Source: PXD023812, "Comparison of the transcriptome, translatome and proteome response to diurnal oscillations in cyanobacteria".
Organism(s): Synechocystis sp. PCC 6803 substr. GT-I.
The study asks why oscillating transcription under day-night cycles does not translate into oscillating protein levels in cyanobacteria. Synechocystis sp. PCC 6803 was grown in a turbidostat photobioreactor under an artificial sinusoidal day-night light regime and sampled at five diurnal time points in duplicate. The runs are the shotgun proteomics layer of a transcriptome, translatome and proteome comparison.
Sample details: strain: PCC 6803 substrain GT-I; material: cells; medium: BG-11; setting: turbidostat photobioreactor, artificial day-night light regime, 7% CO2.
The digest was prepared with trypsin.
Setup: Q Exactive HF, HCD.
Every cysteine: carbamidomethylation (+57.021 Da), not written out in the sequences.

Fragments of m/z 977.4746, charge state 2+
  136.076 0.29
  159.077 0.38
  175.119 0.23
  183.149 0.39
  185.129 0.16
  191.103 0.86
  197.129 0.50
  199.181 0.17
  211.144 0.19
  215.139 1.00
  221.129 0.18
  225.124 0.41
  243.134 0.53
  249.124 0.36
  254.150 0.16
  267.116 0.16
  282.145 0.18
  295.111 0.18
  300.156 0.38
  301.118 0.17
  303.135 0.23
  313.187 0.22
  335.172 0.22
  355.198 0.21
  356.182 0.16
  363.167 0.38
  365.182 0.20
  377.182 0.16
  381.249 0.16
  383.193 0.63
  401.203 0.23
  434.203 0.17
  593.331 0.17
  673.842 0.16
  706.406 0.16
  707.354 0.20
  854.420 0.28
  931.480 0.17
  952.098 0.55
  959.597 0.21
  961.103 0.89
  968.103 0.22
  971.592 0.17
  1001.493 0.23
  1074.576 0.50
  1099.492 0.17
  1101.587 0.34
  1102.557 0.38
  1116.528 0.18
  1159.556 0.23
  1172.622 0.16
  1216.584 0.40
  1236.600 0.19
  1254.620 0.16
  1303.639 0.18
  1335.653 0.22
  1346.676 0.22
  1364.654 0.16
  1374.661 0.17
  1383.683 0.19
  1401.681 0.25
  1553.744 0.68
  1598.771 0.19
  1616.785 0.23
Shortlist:
1. EIGTPIIMHDFFTGGFTA: highly likely, 90%
Elemental formula: C91H132N20O26S
Monoisotopic mass: 1952.9342 Da
Precursor mass error: +0.2 ppm
Cleavages seen: 8 of 17
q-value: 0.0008
Protein match: Ribulose bisphosphate carboxylase large chain (cbbL, P54205)
Taxon: Synechocystis sp.
Cleavage: one end was not made by the enzyme
Residues whose order the peaks leave open: E1-I2, P5-M8, H9-F11, T13-G15, T17-A18
Fragment ions:
215.14 a2+
191.10 y2+
1553.74 y14+
383.19 b4-H2O+
243.13 b2+
225.12 b2-H2O+
363.17 FTGG internal
300.16 b3+
1401.68 b12+
1616.79 b15+
401.20 b4+
707.35 PIIMHD internal
1598.77 b15-H2O+
1383.68 b12-H2O+
1236.60 b11-H2O+
282.15 b3-H2O+
593.33 b6-H2O+
434.20 y5-H2O+
1099.49 y10+
377.18 y4-H2O+
1254.62 b11+